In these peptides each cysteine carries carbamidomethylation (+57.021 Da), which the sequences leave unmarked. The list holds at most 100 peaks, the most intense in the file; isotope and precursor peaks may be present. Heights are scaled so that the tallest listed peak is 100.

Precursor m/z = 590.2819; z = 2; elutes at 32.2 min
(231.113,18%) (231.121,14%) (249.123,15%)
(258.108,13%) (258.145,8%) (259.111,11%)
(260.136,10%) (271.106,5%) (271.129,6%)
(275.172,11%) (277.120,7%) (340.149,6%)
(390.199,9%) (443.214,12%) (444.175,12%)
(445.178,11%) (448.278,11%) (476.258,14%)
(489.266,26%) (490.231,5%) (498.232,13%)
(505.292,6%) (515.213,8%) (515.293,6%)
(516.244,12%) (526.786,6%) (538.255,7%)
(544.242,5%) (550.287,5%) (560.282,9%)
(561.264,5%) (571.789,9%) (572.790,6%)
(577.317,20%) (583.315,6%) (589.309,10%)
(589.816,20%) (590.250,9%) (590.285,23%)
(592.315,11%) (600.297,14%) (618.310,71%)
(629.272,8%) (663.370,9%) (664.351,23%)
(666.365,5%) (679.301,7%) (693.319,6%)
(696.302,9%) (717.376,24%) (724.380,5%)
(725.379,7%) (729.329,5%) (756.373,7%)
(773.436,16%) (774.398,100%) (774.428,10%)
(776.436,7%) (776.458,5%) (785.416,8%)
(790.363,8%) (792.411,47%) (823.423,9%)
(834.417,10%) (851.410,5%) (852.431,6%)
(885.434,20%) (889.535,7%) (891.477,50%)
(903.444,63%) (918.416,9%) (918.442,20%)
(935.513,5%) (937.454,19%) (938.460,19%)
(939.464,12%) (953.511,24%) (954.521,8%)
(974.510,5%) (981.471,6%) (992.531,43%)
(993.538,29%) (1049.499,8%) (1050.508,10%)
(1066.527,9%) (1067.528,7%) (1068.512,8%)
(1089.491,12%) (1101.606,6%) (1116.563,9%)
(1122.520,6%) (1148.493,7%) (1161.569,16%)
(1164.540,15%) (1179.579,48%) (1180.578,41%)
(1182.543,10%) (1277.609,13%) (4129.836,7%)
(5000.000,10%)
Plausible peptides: {"EFEGVEVDQK": "very high"}
Molecular formula: C51H78N12O20 | Backbone bonds with an ion: 8 of 9 | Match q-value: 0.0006 | Neutral mass: 1178.549 Da
Annotation: [(249.123, "a_2"), (258.145, "y_2-NH3"), (275.172, "y_2"), (277.120, "b_2"), (390.199, "y_3"), (443.214, "y_8-H2O++"), (489.266, "y_4"), (544.242, "b_5-H2O"), (590.285, "p++"), (600.297, "y_5-H2O"), (618.310, "y_5"), (717.376, "y_6"), (774.398, "y_7"), (790.363, "b_7"), (885.434, "y_8-H2O"), (903.444, "y_8"), (1050.508, "y_9")]

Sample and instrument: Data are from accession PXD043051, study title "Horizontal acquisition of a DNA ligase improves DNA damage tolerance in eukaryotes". Sample source (organism): Adineta vaga. The sample: material: whole animal soluble protein extract. Enzyme used for proteolysis: trypsin. These spectra were measured on timsTOF Pro.